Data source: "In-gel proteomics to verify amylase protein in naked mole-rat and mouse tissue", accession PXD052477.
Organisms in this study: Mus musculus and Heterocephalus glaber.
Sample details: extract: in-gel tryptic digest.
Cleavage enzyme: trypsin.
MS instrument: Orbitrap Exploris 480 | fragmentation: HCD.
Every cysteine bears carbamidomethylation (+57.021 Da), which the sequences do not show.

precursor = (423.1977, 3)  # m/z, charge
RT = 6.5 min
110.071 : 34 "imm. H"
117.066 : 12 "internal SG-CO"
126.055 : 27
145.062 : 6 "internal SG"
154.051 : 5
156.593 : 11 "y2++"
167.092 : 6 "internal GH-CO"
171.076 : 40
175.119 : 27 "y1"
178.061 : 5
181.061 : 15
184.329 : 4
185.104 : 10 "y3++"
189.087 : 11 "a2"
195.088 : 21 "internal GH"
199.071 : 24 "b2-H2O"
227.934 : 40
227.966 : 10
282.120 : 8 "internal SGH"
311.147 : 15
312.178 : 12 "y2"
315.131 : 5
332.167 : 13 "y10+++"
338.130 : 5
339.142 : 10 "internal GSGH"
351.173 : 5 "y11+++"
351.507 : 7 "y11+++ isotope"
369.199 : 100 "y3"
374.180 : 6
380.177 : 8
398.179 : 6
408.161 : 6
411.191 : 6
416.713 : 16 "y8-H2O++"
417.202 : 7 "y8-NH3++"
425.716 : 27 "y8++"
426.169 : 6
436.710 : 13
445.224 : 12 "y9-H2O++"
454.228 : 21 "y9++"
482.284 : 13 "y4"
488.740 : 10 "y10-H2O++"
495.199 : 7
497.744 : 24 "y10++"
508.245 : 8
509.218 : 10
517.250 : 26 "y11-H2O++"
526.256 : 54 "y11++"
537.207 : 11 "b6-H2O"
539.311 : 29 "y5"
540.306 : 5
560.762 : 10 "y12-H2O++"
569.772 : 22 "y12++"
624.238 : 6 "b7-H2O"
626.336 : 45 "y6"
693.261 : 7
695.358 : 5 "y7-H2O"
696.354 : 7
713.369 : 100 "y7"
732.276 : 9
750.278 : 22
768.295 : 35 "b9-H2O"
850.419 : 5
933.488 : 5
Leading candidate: ESGSGHSSGLGHR
P(correct): 99%
Monoisotopic mass: 1266.5701 Da | Precursor error: +0.9 ppm | Cleavages seen: 12 of 12 | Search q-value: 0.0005 | Species: Homo sapiens | Observed mass: 1266.571 Da | Specificity: one end was not made by the enzyme